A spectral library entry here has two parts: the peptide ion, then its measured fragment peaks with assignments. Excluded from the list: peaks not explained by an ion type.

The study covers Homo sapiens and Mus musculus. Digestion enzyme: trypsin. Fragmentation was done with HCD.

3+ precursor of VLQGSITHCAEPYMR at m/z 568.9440
m/z 110.071 I 57.3 = Imm-H
m/z 136.075 I 65.5 = Imm-Y
m/z 175.119 I 30.6 = y1
m/z 185.164 I 100.0 = a2
m/z 213.160 I 38.3 = b2
m/z 233.129 I 17.9 = internal PY-CO
m/z 242.150 I 10.1 = internal LQ
m/z 261.121 I 12.5 = internal PY
m/z 283.641 I 10.2 = y4^2
m/z 503.717 I 12.8 = y8^2
m/z 566.276 I 33.0 = y4
m/z 682.807 I 37.6 = y12^2
m/z 737.838 I 31.9 = y13-H2O^2
m/z 738.325 I 91.9 = y13-NH3^2
m/z 766.352 I 12.9 = y6
m/z 803.388 I 14.8 = y14^2
m/z 869.365 I 41.8 = y7
m/z 1006.430 I 20.8 = y8
m/z 1107.462 I 16.3 = y9
Posterior probability: 99%

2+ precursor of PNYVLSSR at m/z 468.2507
m/z 136.076 I 10.1 = Imm-Y
m/z 158.092 I 5.3 = y1-NH3
m/z 175.119 I 13.8 = y1
m/z 184.107 I 18.9 = a2
m/z 185.165 I 8.1 = internal VL-CO
m/z 195.076 I 4.4 = b2-NH3
m/z 212.103 I 75.0 = b2
m/z 213.160 I 3.6 = internal VL
m/z 245.126 I 5.3 = y2-NH3
m/z 262.151 I 10.4 = y2
m/z 332.159 I 8.2 = y3-NH3
m/z 349.182 I 24.9 = y3
m/z 358.143 I 3.3 = b3-NH3
m/z 375.166 I 21.4 = b3
m/z 377.181 I 4.7 = internal NYV
m/z 444.258 I 7.0 = y4-H2O
m/z 445.241 I 5.7 = y4-NH3
m/z 462.267 I 80.0 = y4
m/z 474.238 I 5.5 = b4
m/z 561.335 I 42.5 = y5
m/z 724.397 I 90.7 = y6
m/z 821.415 I 13.6 = y7-NH3
m/z 838.440 I 100.0 = y7
Posterior probability: 99%

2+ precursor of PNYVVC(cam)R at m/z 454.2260
m/z 136.076 I 18.2 = Imm-Y
m/z 175.119 I 30.0 = y1
m/z 184.108 I 18.1 = a2
m/z 195.077 I 7.7 = b2-NH3
m/z 212.103 I 60.6 = b2
m/z 318.122 I 13.6 = y2-NH3
m/z 335.150 I 15.6 = y2
m/z 375.167 I 13.8 = b3
m/z 434.218 I 55.7 = y3
m/z 533.285 I 39.5 = y4
m/z 696.349 I 81.9 = y5
m/z 793.365 I 19.1 = y6-NH3
m/z 810.392 I 100.0 = y6
Posterior probability: 99%